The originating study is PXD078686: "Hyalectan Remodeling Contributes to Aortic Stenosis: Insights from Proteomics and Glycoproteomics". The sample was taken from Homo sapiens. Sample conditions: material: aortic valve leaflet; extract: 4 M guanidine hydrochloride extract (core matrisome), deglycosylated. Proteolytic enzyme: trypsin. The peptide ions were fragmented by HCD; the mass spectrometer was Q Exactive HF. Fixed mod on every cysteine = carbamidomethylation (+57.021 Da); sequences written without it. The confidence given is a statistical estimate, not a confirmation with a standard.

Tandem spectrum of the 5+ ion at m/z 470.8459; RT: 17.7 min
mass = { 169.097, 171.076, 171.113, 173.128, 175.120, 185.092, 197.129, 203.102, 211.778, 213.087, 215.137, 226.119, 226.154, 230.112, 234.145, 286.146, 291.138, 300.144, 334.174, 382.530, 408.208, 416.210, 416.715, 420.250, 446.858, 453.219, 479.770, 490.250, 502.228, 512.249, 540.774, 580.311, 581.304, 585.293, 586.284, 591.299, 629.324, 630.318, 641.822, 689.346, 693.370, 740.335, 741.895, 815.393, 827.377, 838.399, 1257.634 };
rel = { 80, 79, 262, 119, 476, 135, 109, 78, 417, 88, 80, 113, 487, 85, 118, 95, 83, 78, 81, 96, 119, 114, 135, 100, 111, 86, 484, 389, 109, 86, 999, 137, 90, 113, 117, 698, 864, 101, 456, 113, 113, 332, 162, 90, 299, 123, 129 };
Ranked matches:
1) TPDGNKSPAPKPSDLRPGDVSSK, highly likely
Mods: none | Molecular formula: C99H164N30O36 | Theoretical neutral mass: 2349.1925 Da | Bonds covered: 7 of 22 | Species: Homo sapiens | Neutral mass: 2349.193 Da | Order taken from the database: T1-A9, P12-D14, L15-R16, P17-D19, V20-S21, S22-K23
Ions assigned:
171.11 a2
234.15 y2
420.25 y4
479.77 y9(2+)
512.25 internal PDGNK
629.32 y12(2+)
630.32 b13-18(2+)
689.35 y7
693.37 y13(2+)
741.90 y14(2+)
1257.63 y12